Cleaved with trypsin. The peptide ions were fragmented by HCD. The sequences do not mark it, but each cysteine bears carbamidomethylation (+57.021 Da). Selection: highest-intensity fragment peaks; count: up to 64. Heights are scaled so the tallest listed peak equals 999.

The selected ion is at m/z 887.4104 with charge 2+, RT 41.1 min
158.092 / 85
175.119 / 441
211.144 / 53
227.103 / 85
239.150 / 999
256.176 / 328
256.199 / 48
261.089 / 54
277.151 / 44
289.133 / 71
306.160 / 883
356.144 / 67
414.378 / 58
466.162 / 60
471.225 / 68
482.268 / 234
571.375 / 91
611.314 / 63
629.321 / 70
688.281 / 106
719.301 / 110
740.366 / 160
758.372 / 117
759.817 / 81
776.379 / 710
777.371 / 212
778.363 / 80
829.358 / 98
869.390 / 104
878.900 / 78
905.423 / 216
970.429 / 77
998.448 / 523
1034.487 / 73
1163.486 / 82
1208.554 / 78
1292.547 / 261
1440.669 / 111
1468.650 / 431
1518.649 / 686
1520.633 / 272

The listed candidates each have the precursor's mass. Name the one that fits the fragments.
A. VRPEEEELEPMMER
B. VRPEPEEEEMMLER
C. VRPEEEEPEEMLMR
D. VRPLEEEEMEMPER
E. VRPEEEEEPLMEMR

Choose E, VRPEEEEEPLMEMR. b and y ions that find a matching peak: 11 for A, 6 for B, 13 for C, 4 for D and 15 for E.

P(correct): 99%
Assignments:
239.150  b2-NH3
306.160  y2
776.379  y6
1518.649  y12
998.448  b8
175.119  y1
1468.650  b12
256.176  b2
1292.547  y10
482.268  b4
905.423  y7
740.366  b6
758.372  y6-H2O
1440.669  a12
869.390  b7
829.358  y13-NH3++
158.092  y1-NH3
227.103  int PE
1163.486  y9
759.817  y12++
878.900  parent-NH3++
289.133  y2-NH3
471.225  int EPLM
356.144  int PEE
611.314  b5
261.089  int ME
211.144  int PL